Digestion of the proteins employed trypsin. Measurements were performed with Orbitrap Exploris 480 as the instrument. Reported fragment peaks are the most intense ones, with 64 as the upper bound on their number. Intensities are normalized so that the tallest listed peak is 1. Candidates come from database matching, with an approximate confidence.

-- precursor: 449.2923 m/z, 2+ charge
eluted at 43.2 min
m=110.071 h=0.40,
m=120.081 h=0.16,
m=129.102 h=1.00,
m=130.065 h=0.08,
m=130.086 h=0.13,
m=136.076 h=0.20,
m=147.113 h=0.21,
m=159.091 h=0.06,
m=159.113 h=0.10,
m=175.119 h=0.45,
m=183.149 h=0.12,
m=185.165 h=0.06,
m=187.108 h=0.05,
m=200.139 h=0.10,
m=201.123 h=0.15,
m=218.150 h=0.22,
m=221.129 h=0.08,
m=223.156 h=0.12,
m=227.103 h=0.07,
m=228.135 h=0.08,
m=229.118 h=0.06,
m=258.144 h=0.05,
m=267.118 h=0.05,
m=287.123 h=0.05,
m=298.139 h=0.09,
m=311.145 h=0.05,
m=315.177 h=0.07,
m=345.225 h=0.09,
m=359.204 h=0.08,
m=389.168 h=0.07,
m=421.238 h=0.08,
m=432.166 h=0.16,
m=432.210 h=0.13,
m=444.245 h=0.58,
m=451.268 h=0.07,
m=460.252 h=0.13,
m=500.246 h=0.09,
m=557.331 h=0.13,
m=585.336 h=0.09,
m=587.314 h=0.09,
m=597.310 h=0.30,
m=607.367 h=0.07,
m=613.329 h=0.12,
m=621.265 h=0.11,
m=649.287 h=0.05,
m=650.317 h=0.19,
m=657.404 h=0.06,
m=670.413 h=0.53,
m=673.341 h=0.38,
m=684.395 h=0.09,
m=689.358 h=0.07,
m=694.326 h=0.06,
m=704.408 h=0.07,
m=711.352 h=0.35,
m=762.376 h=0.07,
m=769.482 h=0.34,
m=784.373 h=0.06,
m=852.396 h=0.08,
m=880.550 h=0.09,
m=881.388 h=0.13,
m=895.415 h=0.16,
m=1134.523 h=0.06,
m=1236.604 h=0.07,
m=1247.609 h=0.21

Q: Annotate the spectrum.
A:
  129.10 y1-H2O
  130.09 y1-NH3
  147.11 y1
  200.14 y2-H2O
  201.12 y2-NH3
  218.15 y2
  298.14 int PEA
  444.25 y4
  557.33 y5
  670.41 y6
  769.48 y7

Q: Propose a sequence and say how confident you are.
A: KVLLPEAK, confident

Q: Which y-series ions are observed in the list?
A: y1, y2, y4, y5, y6 and y7.